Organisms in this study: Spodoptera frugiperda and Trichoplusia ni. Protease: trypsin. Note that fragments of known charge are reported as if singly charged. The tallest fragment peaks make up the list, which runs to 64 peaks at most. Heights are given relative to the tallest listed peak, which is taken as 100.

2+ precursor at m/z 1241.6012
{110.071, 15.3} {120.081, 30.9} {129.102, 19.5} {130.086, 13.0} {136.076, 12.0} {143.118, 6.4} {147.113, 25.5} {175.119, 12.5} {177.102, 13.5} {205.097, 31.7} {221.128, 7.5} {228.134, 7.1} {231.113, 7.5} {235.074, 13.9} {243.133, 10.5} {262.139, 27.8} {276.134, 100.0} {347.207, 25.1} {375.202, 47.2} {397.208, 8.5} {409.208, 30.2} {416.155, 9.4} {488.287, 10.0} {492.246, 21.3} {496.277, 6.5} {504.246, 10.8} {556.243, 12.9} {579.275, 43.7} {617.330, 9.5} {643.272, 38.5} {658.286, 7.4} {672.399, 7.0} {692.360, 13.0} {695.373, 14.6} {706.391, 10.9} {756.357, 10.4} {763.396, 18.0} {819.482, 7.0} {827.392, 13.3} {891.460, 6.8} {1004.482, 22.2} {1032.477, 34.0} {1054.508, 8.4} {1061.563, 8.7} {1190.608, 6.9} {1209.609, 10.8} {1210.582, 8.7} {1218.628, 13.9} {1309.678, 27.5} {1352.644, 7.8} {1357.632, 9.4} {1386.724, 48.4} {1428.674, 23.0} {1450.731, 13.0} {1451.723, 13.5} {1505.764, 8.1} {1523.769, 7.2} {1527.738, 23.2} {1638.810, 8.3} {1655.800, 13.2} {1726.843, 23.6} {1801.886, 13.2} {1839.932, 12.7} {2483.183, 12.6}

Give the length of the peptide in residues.
It contains 22 residues.

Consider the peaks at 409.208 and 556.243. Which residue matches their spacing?
It works out to 147.035, which fits methionine (M) with oxidation (residue mass 147.035).

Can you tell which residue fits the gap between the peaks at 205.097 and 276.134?
Gap: 71.037 | Match: alanine (A) | Residue mass: 71.037

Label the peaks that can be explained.
y1 = 147.113, y2 = 262.139, y3 = 409.208, y4 = 556.243, y5 = 643.272, y6 = 756.357, y7 = 827.392, y9 = 1054.508, y13 = 1450.731, b2 = 205.097, b3 = 276.134, b4 = 375.202, b5 = 488.287, b6 = 617.330, b9 = 1032.477, b12 = 1357.632, b13 = 1428.674, b14 = 1527.738, b15 = 1655.800, b16 = 1726.843, b17 = 1839.932, y1-18 = 129.102, y1-17 = 130.086, y4-64 = 492.246, y5-64 = 579.275, y6-64 = 692.360, y7-64 = 763.396, y8-64 = 891.460, y10-64 = 1061.563, y11-64 = 1190.608, y13-64 = 1386.724, y15-64 = 1638.810, b11-18 = 1210.582, a2 = 177.102, a4 = 347.207, a9 = 1004.482, int VQ = 228.134, int SM[Oxidation] = 235.074, int IE = 243.133, int PVEA = 397.208, int YDH = 416.155, int PVEAV = 496.277, imm(H) = 110.071, imm(F) = 120.081, imm(Y) = 136.076, y13 M+1 = 1451.723

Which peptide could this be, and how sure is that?
GFAVIEYDHPVEAVQAISM[Oxidation]FDK
Reliability: 99%

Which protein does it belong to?
Myelin expression factor 2 isoform X1 (LOC118273990, A0A9R0DBK3, Spodoptera frugiperda), residues 224 to 245 (not unique: other genes encoding it, 1).

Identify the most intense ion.
The peak at m/z 276.134 comes from b3, that is, the first 3 residues (GFA), charge 1+.

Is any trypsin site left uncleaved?
Zero missed sites.

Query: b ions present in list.
b2, b3, b4, b5, b6, b9, b12, b13, b14, b15, b16 and b17.